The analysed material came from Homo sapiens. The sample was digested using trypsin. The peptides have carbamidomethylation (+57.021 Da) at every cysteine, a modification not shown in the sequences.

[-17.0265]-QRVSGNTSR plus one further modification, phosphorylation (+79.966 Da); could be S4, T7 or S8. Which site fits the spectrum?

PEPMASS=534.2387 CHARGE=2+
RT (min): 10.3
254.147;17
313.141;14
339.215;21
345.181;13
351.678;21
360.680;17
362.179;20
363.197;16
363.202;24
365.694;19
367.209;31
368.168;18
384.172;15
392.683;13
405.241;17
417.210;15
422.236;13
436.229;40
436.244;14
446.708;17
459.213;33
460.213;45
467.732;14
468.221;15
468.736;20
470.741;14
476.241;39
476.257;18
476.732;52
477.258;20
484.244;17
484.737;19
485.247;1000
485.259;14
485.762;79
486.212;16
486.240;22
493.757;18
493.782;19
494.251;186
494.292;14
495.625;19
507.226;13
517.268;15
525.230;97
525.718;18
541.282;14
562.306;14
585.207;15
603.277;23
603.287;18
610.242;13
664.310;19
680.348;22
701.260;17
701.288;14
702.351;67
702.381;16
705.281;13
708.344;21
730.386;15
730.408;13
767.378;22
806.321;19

What is seen for y3 at 363.197 and b6 at 705.281 fits S4 and does not fit T7. What is seen for y3 at 363.197, b6 at 705.281 and b7 at 806.321 fits S4 and does not fit S8. It is on S4, making the peptide [-17.0265]-QRVS[+79.9663]GNTSR.

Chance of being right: 98%
Identified fragments: 339.215 = a3 | 345.181 = y3-18 | 351.678 = y7-98^2 | 363.197 = y3 | 367.209 = b3 | 436.229 = b4-98 | 460.213 = y4-17 | 485.247 = precursor-98^2 | 525.230 = precursor-18^2 | 525.718 = precursor-17^2 | 603.287 = y6-98 | 701.260 = y6 | 702.351 = y7-98 | 705.281 = b6 | 708.344 = b7-98 | 806.321 = b7